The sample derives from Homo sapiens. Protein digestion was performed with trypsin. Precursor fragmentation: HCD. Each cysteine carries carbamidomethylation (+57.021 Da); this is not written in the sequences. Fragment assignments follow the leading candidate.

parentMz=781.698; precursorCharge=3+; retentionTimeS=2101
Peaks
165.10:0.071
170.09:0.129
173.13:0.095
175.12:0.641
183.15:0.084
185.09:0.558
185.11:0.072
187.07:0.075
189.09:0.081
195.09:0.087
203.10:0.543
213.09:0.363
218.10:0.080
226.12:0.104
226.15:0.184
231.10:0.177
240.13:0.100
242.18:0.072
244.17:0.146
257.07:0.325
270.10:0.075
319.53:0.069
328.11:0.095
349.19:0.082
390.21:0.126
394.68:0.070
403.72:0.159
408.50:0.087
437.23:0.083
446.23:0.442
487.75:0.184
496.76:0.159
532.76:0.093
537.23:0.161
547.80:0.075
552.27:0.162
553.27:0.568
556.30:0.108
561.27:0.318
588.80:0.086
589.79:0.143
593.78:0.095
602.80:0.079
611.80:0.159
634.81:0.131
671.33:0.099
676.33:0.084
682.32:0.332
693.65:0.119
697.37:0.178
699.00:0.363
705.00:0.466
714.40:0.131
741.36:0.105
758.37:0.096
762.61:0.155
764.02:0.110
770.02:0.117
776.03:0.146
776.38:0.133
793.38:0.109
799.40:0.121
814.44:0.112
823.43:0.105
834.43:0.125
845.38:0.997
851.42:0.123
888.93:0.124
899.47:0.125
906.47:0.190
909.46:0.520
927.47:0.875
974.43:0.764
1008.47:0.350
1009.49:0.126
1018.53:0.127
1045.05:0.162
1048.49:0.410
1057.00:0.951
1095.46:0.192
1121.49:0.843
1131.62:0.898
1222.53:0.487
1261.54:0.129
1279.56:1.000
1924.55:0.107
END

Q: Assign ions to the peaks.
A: 175.12: y1 | 195.09: int HG | 203.10: a2 | 213.09: b2-H2O | 231.10: b2 | 390.21: y3 | 532.76: b9^2 | 552.27: b10-H2O^2 | 553.27: y4 | 561.27: b10^2 | 602.80: b11-H2O^2 | 611.80: b11^2 | 676.33: b12-H2O^2 | 682.32: y5 | 697.37: int PPRFAQ | 705.00: y17^3 | 776.03: parent-NH3^3 | 799.40: b7 | 845.38: y6 | 899.47: a8 | 909.46: b8-H2O | 927.47: b8 | 974.43: y7 | 1008.47: y16^2 | 1048.49: y17-NH3^2 | 1057.00: y17^2 | 1121.49: y8 | 1222.53: y9 | 1261.54: y10-H2O | 1279.56: y10

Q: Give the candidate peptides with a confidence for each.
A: ETPPRFAQHGTFEYEYSQR (prob. 99%)